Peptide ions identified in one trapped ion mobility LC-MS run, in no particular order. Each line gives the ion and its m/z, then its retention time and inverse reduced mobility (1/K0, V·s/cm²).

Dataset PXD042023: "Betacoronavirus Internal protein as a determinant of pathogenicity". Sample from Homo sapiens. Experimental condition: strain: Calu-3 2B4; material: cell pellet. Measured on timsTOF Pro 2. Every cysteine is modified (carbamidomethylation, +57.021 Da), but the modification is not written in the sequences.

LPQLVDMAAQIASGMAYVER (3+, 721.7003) RT 56.0 min; 1/K0 = 0.998
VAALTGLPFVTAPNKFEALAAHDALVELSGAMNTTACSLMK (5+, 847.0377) RT 56.6 min; 1/K0 = 1.117
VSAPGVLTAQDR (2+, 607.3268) RT 25.0 min; 1/K0 = 0.915
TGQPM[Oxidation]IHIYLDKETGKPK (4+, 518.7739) RT 22.1 min; 1/K0 = 0.825
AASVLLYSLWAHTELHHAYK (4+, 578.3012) RT 40.8 min; 1/K0 = 0.849
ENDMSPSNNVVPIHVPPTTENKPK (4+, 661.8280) RT 30.7 min; 1/K0 = 0.941
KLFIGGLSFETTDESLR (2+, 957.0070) RT 43.0 min; 1/K0 = 1.166
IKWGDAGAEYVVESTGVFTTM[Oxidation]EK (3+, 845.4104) RT 43.8 min; 1/K0 = 1.105
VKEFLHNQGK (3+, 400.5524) RT 7.9 min; 1/K0 = 0.724
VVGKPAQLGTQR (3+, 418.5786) RT 12.8 min; 1/K0 = 0.788
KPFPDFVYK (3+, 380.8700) RT 31.1 min; 1/K0 = 0.727
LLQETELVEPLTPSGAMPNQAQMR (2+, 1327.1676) RT 44.3 min; 1/K0 = 1.365
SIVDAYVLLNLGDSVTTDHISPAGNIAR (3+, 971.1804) RT 51.3 min; 1/K0 = 1.122
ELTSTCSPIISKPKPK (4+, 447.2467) RT 18.5 min; 1/K0 = 0.793
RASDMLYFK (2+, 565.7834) RT 25.7 min; 1/K0 = 0.890
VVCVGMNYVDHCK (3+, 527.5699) RT 25.1 min; 1/K0 = 0.814
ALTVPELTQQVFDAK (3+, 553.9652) RT 46.1 min; 1/K0 = 0.867
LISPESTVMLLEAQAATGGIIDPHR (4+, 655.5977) RT 52.1 min; 1/K0 = 0.924
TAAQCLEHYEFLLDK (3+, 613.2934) RT 40.3 min; 1/K0 = 0.849
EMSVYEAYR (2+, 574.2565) RT 26.3 min; 1/K0 = 0.910
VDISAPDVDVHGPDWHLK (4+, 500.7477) RT 38.1 min; 1/K0 = 0.802
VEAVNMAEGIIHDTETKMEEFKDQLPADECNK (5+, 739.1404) RT 49.9 min; 1/K0 = 0.944
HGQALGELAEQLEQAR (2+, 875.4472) RT 37.5 min; 1/K0 = 1.115
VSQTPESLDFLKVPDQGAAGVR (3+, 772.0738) RT 40.9 min; 1/K0 = 1.007
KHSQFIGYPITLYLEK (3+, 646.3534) RT 40.5 min; 1/K0 = 0.857
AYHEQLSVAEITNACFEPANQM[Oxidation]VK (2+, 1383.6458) RT 38.9 min; 1/K0 = 1.367
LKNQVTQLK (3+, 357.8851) RT 11.5 min; 1/K0 = 0.738
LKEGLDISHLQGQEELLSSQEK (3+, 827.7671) RT 36.5 min; 1/K0 = 1.000